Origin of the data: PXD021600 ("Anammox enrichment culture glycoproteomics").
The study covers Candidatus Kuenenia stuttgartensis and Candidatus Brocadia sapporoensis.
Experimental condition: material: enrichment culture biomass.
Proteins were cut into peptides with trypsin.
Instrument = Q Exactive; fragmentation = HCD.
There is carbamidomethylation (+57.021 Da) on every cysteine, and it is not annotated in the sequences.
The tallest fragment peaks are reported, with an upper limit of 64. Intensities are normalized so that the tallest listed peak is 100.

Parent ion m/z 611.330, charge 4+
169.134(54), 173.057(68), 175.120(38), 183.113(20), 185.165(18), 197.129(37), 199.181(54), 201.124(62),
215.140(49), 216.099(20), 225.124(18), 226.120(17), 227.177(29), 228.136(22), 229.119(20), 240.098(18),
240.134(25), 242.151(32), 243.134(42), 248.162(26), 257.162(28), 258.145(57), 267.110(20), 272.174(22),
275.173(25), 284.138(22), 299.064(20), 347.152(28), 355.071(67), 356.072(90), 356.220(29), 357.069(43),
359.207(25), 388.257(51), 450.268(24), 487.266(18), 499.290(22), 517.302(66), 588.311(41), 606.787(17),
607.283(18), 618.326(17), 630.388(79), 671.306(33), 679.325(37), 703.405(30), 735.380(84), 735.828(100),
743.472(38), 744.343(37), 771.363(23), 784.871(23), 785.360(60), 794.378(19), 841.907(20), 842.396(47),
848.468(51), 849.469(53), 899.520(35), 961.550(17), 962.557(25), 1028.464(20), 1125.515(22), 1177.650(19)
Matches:
* QSTFEKEIEHEEVLLIELQK [very likely]
Formula: C109H176N26O37
Calculated mass: 2441.2690 Da
Share of listed intensity explained: 32%
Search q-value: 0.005
Source protein: Zinc ribbon domain protein (KsCSTR_46720, Q1PW64)
Position in protein: 125-144
Precursor neutral mass: 2441.291 Da
Order not shown by the fragments: Q1-S2, T3-E12, V13-L14, Q19-K20
Identified fragments: 275.173 (y2), 388.257 (y3), 517.302 (y4), 630.388 (y5), 743.472 (y6), 216.099 (b2), 744.343 (b12²⁺), 257.162 (y2-H2O), 258.145 (y2-NH3), 499.290 (y4-H2O), 606.787 (b10-NH3²⁺), 671.306 (b11-NH3²⁺), 735.828 (b12-NH3²⁺), 784.871 (b13-H2O²⁺), 785.360 (b13-NH3²⁺), 841.907 (b14-NH3²⁺), 356.220 (int LIE), 607.283 (b10-NH3²⁺ isotope)